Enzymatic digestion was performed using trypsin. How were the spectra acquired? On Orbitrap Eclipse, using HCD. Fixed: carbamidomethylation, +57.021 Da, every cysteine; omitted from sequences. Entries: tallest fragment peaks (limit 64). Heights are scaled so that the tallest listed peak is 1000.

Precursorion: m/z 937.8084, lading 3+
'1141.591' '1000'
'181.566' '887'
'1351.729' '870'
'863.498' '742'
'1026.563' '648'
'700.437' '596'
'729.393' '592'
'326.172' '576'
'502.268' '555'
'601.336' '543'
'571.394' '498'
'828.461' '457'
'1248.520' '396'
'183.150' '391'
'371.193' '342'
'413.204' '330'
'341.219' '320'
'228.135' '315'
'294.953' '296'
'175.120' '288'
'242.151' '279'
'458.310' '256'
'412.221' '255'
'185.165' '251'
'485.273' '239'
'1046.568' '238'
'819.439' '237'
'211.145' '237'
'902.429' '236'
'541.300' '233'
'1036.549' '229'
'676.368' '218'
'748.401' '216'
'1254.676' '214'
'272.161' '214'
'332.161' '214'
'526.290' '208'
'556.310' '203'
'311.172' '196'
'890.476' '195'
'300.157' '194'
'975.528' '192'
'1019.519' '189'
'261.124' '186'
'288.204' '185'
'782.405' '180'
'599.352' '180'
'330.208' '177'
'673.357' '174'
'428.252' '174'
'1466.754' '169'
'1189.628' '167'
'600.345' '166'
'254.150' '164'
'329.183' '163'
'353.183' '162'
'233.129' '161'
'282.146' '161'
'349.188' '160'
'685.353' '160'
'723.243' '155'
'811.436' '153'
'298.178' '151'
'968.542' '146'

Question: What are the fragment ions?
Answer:
  1141.591 y8
  1351.729 y10
  863.498 y6
  1026.563 y7
  700.437 y5
  326.172 int(DPL)
  571.394 y4
  413.204 int(PLSD)
  175.120 y1
  458.310 y3
  185.165 a2
  676.368 y10^2+
  1254.676 y9
  526.290 int(PLSDL)
  288.204 y2
  673.357 int(PLSDLF)
  1466.754 y11
  298.178 int(PLS)

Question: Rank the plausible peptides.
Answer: VLPLSDLFNDCADPLDYYEIK(ac)LR - 99%

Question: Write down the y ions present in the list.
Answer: y1, y2, y3, y4, y5, y6, y7, y8, y9, y10 and y11.